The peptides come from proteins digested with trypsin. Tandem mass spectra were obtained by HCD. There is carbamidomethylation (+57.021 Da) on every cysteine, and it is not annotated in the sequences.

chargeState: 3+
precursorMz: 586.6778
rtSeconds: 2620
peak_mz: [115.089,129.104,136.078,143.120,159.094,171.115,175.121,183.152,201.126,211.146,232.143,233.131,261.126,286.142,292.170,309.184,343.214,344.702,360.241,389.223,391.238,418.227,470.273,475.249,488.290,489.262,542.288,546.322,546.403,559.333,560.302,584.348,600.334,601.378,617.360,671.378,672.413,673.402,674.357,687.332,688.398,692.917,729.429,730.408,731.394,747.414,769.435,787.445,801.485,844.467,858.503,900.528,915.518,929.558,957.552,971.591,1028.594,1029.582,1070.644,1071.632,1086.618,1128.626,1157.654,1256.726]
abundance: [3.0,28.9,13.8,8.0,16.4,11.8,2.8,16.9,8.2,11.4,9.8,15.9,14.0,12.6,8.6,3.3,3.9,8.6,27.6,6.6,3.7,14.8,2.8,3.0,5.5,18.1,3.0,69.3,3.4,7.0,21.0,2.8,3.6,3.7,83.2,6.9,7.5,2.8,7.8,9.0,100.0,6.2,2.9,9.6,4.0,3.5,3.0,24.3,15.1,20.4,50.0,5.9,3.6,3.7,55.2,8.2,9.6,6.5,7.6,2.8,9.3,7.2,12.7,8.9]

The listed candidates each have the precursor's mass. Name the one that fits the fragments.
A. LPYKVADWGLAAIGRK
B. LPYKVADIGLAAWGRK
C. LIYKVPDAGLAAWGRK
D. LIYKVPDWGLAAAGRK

Answer: B, LPYKVADIGLAAWGRK. b and y ion matches: 10 for A, 20 for B, 11 for C and 2 for D.

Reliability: 99%
Explained peaks:
- y3, 360.241
- y4, 546.322
- y5, 617.360
- y5 2+, 309.184
- y6, 688.398
- y6 2+, 344.702
- y7, 801.485
- y8, 858.503
- y9, 971.591
- y10, 1086.618
- y11, 1157.654
- y12, 1256.726
- y13 2+, 692.917
- b2, 211.146
- b5, 601.378
- b6, 672.413
- b7, 787.445
- b8, 900.528
- b9, 957.552
- b10, 1070.644
- y1-H2O, 129.104
- y3-NH3, 343.214
- y5-NH3, 600.334
- y6-NH3, 671.378
- b5-NH3, 584.348
- b7-H2O, 769.435
- b9-H2O 2+, 470.273
- a2, 183.152
- a9, 929.558
- VA-CO internal, 143.120
- VA internal, 171.115
- PY-CO internal, 233.131
- PY internal, 261.126
- VAD internal, 286.142
- YK internal, 292.170
- PYK internal, 389.223
- YKV internal, 391.238
- PYKV internal, 488.290
- PYKVA internal, 559.333
- PYKVAD internal, 674.357
- imm Y, 136.078
- imm W, 159.094